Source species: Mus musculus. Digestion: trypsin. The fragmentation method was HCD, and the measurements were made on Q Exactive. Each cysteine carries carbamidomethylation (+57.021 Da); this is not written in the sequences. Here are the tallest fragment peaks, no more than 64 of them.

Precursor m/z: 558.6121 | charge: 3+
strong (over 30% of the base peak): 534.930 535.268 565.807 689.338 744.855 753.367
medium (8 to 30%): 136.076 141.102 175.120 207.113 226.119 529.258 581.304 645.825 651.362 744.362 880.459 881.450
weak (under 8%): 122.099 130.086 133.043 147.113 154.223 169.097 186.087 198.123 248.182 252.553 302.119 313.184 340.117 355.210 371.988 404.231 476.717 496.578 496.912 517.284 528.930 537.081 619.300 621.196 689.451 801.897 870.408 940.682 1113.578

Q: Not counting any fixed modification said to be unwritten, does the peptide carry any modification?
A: No modification to report.

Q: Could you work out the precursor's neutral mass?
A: It is 1672.814 Da, since (m/z − 1.00728) × 3 gives that value.

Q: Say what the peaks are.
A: 175.120 = y1+, 651.362 = y6+, 404.231 = y7++, 517.284 = y9++, 565.807 = y10++, 645.825 = y11++, 689.338 = y12++, 753.367 = y13++, 801.897 = y14++, 534.930 = y14+++, 169.097 = b2+, 1113.578 = y10-NH3+, 744.362 = y13-H2O++, 744.855 = y13-NH3++, 141.102 = a2+, 198.123 = internal PQ-CO, 226.119 = internal PQ, 133.043 = immonium C(cam), 535.268 = y14+++ M+1

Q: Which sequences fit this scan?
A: APQSCPPERPGPPQR (prob. 99%)